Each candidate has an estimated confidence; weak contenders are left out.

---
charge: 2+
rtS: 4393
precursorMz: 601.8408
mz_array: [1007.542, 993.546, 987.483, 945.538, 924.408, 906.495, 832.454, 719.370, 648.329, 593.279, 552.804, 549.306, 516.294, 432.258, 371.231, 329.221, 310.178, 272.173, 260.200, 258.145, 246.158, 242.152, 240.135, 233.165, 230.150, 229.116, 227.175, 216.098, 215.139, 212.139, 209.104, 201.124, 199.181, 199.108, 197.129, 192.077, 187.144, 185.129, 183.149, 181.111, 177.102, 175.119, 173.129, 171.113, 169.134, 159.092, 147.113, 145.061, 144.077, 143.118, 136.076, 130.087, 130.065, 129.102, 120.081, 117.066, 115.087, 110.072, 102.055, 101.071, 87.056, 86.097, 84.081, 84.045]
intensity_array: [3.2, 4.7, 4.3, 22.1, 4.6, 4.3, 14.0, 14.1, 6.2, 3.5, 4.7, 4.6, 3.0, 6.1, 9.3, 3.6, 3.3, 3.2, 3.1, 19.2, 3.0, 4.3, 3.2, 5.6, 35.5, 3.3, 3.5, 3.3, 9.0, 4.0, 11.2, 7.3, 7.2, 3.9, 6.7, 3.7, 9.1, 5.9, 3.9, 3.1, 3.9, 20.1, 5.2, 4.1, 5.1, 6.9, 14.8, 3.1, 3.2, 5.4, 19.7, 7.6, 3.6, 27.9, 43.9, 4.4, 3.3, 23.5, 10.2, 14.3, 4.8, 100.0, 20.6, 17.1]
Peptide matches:
* (cam)-SILLATDVASR [85%]
* other [15%]
Modified residues: carbamidomethylation on the N-terminus
Elemental formula: C51H91N15O18
Precursor mass error: +0.3 ppm
Explained intensity: 40%
Backbone bonds with an ion: 7 of 10
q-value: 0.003
Order taken from the database: T6-D7, V8-S10
What each peak is: 175.119 is y1, 432.258 is y4, 648.329 is y6, 719.370 is y7, 832.454 is y8, 945.538 is y9, 145.061 is b1, 258.145 is b2, 371.231 is b3, 240.135 is b2-H2O, 117.066 is a1, 230.150 is a2, 86.097 is imm(L/I)

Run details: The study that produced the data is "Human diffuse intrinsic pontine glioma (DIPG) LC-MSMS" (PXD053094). Source species: Homo sapiens. Conditions of this sample: material: anti-Flag immunoprecipitate from whole-cell lysate; extract: Flag affinity pull-down, SDS-PAGE gel bands. Protease: trypsin. MS instrument: Q Exactive HF | fragmentation: HCD.